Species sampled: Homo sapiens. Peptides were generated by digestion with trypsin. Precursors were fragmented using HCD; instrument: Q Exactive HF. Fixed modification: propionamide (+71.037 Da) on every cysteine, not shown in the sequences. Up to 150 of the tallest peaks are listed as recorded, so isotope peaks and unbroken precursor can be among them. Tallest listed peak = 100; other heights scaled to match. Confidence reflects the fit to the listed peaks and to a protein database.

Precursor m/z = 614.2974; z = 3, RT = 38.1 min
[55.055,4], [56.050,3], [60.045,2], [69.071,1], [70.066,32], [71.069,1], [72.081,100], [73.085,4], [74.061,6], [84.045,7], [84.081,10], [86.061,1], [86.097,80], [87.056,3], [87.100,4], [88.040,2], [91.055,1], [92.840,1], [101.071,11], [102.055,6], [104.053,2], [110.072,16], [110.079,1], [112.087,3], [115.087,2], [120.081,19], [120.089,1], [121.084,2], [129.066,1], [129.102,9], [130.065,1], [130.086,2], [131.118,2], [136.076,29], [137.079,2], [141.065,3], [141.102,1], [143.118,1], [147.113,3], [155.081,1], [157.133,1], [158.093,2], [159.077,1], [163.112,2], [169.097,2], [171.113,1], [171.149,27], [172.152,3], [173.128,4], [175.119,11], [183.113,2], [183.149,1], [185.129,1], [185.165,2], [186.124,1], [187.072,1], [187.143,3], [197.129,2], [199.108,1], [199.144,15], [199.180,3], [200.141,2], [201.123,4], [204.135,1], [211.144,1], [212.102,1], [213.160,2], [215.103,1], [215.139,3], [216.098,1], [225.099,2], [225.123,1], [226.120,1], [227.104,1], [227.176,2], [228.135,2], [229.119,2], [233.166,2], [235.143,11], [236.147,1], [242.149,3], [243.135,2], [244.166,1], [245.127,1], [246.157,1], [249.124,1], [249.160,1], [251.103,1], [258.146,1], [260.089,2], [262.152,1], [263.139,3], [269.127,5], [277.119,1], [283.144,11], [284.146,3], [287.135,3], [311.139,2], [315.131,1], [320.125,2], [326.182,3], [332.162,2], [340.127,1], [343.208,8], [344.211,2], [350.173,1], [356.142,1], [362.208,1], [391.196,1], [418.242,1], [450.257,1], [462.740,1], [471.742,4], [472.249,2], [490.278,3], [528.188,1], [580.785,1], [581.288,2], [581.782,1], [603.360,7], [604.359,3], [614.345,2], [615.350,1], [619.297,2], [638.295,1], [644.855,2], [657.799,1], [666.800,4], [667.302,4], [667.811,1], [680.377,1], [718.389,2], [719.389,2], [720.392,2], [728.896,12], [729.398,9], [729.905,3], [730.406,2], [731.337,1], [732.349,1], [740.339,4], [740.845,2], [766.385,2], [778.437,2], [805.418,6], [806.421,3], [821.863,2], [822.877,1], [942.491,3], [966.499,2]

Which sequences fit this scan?
VVYFGDSMHSDIFPAR, probability 99%

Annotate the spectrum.
175.119 -> y1 | 246.157 -> y2 | 343.208 -> y3 | 490.278 -> y4 | 603.360 -> y5 | 718.389 -> y6 | 805.418 -> y7 | 942.491 -> y8 | 471.742 -> y8++ | 580.785 -> y10++ | 638.295 -> y11++ | 666.800 -> y12++ | 740.339 -> y13++ | 821.863 -> y14++ | 199.144 -> b2 | 362.208 -> b3 | 158.093 -> y1-NH3 | 326.182 -> y3-NH3 | 462.740 -> y8-H2O++ | 657.799 -> y12-H2O++ | 731.337 -> y13-H2O++ | 667.302 -> b12-H2O++ | 171.149 -> a2 | 141.102 -> internal-PA-CO | 169.097 -> internal-PA | 201.123 -> internal-DI-CO | 225.099 -> internal-HS | 229.119 -> internal-DI | 235.143 -> internal-VY-CO | 245.127 -> internal-FP | 260.089 -> internal-GDS | 263.139 -> internal-VY | 283.144 -> internal-YF-CO | 311.139 -> internal-YF | 320.125 -> internal-FGD | 340.127 -> internal-HSD | 60.045 -> Imm-S | 70.066 -> Imm-P | 72.081 -> Imm-V | 86.097 -> Imm-L/I | 88.040 -> Imm-D | 104.053 -> Imm-M | 110.072 -> Imm-H | 112.087 -> Imm-R-NH3 | 120.081 -> Imm-F | 136.076 -> Imm-Y | 71.069 -> Imm-P isotope | 73.085 -> Imm-V isotope | 87.100 -> Imm-L/I isotope | 121.084 -> Imm-F isotope | 137.079 -> Imm-Y isotope | 172.152 -> a2 isotope | 236.147 -> internal-VY-CO isotope | 284.146 -> internal-YF-CO isotope | 344.211 -> y3 isotope | 581.288 -> y10++ isotope | 604.359 -> y5 isotope | 719.389 -> y6 isotope | 740.845 -> y13++ isotope | 806.421 -> y7 isotope

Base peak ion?
At m/z 72.081 the ion is Imm-V, which denotes the immonium ion of valine.

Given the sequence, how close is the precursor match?
Since the calculated m/z is 614.2944, the error works out to +4.9 ppm.

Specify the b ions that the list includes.
b2 and b3.